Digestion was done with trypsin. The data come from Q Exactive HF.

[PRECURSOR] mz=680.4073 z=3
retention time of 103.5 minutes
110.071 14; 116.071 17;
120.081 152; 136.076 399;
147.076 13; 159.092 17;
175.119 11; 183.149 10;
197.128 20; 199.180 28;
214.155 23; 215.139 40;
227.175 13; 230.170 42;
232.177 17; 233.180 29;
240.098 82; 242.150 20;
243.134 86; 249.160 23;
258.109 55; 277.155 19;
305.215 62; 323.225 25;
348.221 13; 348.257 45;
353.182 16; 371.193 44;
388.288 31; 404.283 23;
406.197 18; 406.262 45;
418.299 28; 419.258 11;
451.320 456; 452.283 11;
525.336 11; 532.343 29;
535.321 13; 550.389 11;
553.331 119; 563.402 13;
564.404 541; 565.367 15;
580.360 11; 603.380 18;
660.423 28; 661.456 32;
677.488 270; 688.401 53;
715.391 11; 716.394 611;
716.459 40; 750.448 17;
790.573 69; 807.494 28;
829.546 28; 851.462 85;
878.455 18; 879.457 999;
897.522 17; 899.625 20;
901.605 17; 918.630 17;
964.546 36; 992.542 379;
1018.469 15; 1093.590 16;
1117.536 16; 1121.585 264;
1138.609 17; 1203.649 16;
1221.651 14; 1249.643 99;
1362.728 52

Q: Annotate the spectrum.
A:
451.32 → y1
564.40 → y2
677.49 → y3
790.57 → y4
918.63 → y5
406.26 → b1
553.33 → b2
716.39 → b3
879.46 → b4
992.54 → b5
1121.59 → b6
1249.64 → b7
1362.73 → b8
901.61 → y5-NH3
535.32 → b2-H2O
525.34 → a2
688.40 → a3
851.46 → a4
964.55 → a5
1093.59 → a6
1221.65 → a7
199.18 → int LI-CO
214.16 → int QL-CO
215.14 → int LE-CO
227.18 → int LI
240.10 → int EQ-H2O
242.15 → int QL
243.13 → int LE
249.16 → int YL-CO
258.11 → int EQ
277.16 → int YL
353.18 → int LEQ-H2O
371.19 → int LEQ
406.20 → int YLE
120.08 → imm F
136.08 → imm Y
305.22 → intact tag

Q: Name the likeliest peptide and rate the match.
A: (+304.21)-TFYYLEQLILK(+304.21), 99%

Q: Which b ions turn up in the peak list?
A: b1, b2, b3, b4, b5, b6, b7 and b8.

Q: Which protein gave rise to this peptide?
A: 60S ribosomal export protein NMD3 (Nmd3, F6PUQ7), residues 210 to 220.

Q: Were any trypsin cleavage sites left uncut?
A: Zero missed sites.

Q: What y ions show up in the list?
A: y1, y2, y3, y4 and y5.